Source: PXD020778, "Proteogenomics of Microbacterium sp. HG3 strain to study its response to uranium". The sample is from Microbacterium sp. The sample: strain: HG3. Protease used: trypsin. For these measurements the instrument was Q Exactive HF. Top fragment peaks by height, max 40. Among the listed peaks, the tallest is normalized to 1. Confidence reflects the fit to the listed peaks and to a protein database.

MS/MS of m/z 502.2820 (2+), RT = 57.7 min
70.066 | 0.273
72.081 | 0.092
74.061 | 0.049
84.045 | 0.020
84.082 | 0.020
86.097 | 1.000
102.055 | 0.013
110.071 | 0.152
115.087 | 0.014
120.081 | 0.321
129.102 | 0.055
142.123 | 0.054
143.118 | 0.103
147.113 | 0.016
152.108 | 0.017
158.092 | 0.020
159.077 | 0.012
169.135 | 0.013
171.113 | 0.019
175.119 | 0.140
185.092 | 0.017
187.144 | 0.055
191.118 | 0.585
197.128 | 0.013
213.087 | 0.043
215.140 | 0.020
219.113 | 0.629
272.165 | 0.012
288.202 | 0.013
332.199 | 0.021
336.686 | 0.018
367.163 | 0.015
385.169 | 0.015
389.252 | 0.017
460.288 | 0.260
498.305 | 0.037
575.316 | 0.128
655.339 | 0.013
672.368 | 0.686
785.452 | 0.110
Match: AFLPDATLR
P(correct): 0.70
Runners-up: AFLPDATIR (0.30)
Neutral mass: 1002.549 Da
Peak assignments under the best match: imm(P) 70.066, imm(T) 74.061, imm(L/I) 86.097, imm(F) 120.081, y1-NH3 158.092, y1 175.119, int(PD-CO) 185.092, int(TL-CO) 187.144, a2 191.118, int(TL-H2O) 197.128, int(PD) 213.087, int(TL) 215.140, b2 219.113, y2 288.202, b3 332.199, y6++ 336.686, int(PDAT) 385.169, y3 389.252, y4 460.288, y5 575.316, y6-NH3 655.339, y6 672.368, y7 785.452